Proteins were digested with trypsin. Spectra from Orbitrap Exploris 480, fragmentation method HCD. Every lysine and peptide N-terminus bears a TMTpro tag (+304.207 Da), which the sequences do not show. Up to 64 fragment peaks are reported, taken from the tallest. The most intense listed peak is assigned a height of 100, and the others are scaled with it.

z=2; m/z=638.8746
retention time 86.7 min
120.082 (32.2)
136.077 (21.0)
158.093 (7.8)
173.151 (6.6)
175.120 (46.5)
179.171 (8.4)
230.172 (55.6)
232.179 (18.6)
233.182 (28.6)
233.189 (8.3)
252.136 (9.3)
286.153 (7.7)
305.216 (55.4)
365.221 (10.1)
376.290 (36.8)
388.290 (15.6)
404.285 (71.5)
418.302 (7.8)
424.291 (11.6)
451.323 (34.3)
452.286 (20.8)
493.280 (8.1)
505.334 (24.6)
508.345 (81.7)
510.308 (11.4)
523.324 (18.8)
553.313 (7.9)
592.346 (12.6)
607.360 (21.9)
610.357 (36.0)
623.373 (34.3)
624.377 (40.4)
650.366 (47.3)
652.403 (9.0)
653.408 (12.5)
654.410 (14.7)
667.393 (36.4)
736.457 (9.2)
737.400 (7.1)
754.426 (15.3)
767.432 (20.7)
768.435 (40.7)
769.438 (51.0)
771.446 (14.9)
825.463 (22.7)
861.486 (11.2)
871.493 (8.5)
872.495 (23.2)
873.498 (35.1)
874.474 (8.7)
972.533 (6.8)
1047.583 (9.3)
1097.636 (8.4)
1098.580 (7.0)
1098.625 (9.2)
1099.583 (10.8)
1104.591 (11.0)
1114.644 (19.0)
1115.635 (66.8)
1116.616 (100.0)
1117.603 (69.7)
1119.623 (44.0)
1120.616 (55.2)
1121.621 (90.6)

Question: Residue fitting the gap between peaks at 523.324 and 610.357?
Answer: The distance between the peaks is 87.033, which fits the residue mass of serine (S), 87.032.

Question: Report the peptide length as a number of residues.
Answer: Its length is 9 residues.

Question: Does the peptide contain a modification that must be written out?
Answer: No, there is none to report.

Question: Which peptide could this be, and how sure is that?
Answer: FASPPGLQR (high)

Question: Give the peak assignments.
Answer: imm. F (120.082), y1-NH3 (158.093), y1 (175.120), internal-PPG (252.136), y2-NH3 (286.153), cleaved tag (305.216), internal-PPGL (365.221), a1 (424.291), b1 (452.286), internal-PPGLQ (493.280), b2 (523.324), y5-NH3 (553.313), b3-H2O (592.346), b3 (610.357), y6-NH3 (650.366), y6 (667.393), y7-NH3 (737.400), y7 (754.426), y8 (825.463), b6 (861.486)

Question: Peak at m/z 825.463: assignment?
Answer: m/z 825.463 is due to y8, that is, the last 8 residues (ASPPGLQR), charge 1+.